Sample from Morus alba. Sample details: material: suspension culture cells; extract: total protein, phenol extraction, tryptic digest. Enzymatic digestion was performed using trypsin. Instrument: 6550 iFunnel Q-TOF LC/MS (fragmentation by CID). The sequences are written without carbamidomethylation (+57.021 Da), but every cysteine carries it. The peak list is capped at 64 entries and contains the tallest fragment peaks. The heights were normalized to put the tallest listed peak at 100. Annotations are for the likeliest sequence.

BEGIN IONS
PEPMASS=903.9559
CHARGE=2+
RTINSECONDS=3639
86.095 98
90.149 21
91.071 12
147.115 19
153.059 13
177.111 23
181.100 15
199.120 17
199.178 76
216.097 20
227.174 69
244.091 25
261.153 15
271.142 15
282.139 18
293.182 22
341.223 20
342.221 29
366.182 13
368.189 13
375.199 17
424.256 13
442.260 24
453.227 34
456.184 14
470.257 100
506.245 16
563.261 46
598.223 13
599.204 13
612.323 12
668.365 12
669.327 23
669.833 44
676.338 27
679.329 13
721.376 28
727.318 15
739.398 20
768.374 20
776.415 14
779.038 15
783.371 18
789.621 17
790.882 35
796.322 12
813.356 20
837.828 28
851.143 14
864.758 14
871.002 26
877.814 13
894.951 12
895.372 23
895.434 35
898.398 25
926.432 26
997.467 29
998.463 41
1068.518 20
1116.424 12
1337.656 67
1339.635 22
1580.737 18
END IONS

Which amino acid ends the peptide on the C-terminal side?
Lysine, i.e. K.

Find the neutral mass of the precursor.
By the relation M = (m/z − 1.00728) × 2, M is 1805.897 Da.

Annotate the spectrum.
immonium L/I at 86.095, y1 at 147.115, a2 at 199.178, int. NE-28 at 216.097, b2 at 227.174, int. NE at 244.091, y2 at 261.153, b3 at 341.223, y3 at 375.199, b4-17 at 453.227, b4 at 470.257, y4 at 506.245, y5 at 563.261, b6 at 668.365, y13^2 at 669.327, b7-18 at 721.376, b7 at 739.398, y15^2 at 790.882, y7-17 at 796.322, y7 at 813.356, parent-18^2 at 894.951, parent-17^2 at 895.434, y8 at 926.432, y9 at 997.467, y10 at 1068.518, y13 at 1337.656, y15 at 1580.737

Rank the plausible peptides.
IINEPTAAALSYGMNNK
Conf.: almost certain, 99%

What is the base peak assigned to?
The identity of the m/z 470.257 peak is b4: the first 4 residues (IINE), charge 1+.

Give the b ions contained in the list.
b2, b3, b4, b6 and b7.

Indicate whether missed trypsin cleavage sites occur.
Zero missed sites.

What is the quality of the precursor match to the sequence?
Error in ppm: -0.5 (calculated m/z 903.9564).